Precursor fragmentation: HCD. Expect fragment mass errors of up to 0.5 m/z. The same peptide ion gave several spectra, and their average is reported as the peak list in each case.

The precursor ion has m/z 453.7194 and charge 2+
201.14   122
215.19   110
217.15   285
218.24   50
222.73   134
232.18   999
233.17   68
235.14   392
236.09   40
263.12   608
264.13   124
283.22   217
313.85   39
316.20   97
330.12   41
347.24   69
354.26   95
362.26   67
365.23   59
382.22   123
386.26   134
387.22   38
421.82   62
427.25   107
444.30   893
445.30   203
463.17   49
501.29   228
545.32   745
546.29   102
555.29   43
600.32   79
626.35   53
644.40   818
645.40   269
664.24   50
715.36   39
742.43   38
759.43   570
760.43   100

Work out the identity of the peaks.
232.18 (y2); 444.30 (y4); 644.40 (y6); 545.32 (y5); 263.12 (b2); 759.43 (y7); 235.14 (a2); 645.40 (y6 13C); 222.73 (y4²⁺); 215.19 (y2-NH3); 427.25 (y4-NH3); 546.29 (y5 13C); 760.43 (y7 13C); 347.24 (y3); 362.26 (b3); 626.35 (y6-H2O); 463.17 (b4); 330.12 (y3-NH3); 715.36 (b7-NH3); 742.43 (y7-NH3)

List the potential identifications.
FDVTPDGR
ID confidence: 99%